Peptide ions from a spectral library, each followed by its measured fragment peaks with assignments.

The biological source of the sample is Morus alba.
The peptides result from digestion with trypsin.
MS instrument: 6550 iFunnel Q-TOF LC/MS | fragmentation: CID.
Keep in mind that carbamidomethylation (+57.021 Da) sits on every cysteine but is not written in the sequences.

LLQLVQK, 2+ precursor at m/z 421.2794
55.055; 5
70.063; 6
72.080; 10 "immonium V"
84.079; 4
86.097; 100 "immonium L/I"
87.099; 8 "immonium L/I isotope"
101.069; 6 "immonium Q"
110.073; 3
129.063; 9
130.086; 11 "y1-NH3"
147.115; 12 "y1"
171.146; 5
197.133; 5
199.179; 66 "a2"
209.950; 5
211.105; 6
227.174; 34 "b2"
228.138; 5
240.135; 5
244.196; 4
253.124; 6
257.160; 10 "y2-H2O"
258.107; 4
258.143; 12 "y2-NH3"
274.181; 3
275.171; 9 "y2"
298.120; 7
314.135; 4
318.173; 7
324.122; 10
334.155; 7
335.152; 5
355.229; 20 "b3"
356.228; 4 "y6-NH3++"
364.737; 11 "y6++"
370.173; 5
371.193; 5
374.239; 17 "y3"
375.234; 8
379.173; 7
395.176; 6
404.134; 4
405.143; 8
412.758; 7
413.266; 5
438.232; 3
469.280; 3 "internal QLVQ"
472.277; 10
487.324; 13 "y4"
490.223; 3
496.263; 11
525.005; 5
531.720; 10
538.741; 3
548.718; 7
557.729; 3
585.263; 6
598.351; 14 "y5-NH3"
599.365; 15
615.380; 98 "y5"
711.450; 3
727.391; 3
728.465; 19 "y6"
1317.529; 6
Estimated confidence: near certain, 99%

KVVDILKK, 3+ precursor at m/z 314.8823
55.052; 4
57.069; 5
61.010; 5
72.080; 20 "immonium V"
84.080; 14 "immonium K-NH3"
85.049; 4
86.097; 35 "immonium L/I"
87.099; 10
120.081; 3
129.100; 14 "y1-H2O"
136.050; 6
143.116; 10
166.096; 9
171.146; 10
172.110; 6
183.148; 8
185.162; 11
187.103; 4
194.646; 11 "y3++"
199.137; 7
199.181; 4
211.145; 7 "b2-NH3"
217.093; 6
217.447; 9
230.013; 7
241.002; 5
251.188; 13 "y4++"
257.025; 7
269.069; 3
269.119; 13
275.206; 3 "y2"
276.218; 3
281.139; 10
283.404; 3
288.202; 6
290.175; 10
298.168; 5
305.471; 8
309.206; 100 "p-NH3+++"
331.195; 13
345.226; 10
358.241; 8 "y6++"
371.285; 13
388.293; 19 "y3"
398.217; 8
399.258; 4 "y7-NH3++"
407.761; 16
424.254; 3 "b4-H2O"
425.029; 3
425.236; 8 "b4-NH3"
426.224; 5
442.264; 11 "b4"
444.483; 3
449.071; 3
458.305; 11
501.369; 6 "y4"
529.232; 5
538.317; 2 "b5-NH3"
539.322; 3
555.346; 8 "b5"
616.396; 4 "y5"
668.414; 4
715.475; 4 "y6"
725.453; 4
Estimated confidence: very likely, 95%